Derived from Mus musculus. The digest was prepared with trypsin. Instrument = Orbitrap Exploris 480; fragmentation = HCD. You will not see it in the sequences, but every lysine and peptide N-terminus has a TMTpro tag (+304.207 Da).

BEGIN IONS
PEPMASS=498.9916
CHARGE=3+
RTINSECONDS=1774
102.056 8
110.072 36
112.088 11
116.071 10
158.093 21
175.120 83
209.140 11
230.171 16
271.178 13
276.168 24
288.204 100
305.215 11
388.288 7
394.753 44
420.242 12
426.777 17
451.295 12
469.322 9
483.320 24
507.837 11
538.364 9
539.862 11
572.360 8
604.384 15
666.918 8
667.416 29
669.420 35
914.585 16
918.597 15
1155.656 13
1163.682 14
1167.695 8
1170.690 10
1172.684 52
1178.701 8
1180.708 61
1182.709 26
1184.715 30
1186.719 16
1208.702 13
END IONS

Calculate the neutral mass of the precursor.
The neutral mass is 1493.953 Da, from (m/z − 1.00728) × 3.

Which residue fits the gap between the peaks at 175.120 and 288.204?
Between the peaks lies a gap of 113.084, matching leucine or isoleucine (L/I), for which the residue mass is 113.084.

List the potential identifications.
1. DKIIELR - high, 99%

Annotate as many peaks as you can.
y(1) = 175.120; y(2) = 288.204; y(6)^2 = 538.364; b(1) = 420.242; b(2)^2 = 426.777; b(3)^2 = 483.320; b(4)^2 = 539.862; b(5)^2 = 604.384; y(1)-17 = 158.093; y(2)-17 = 271.178; imm. E = 102.056; imm. R-17 = 112.088; tag ion = 305.215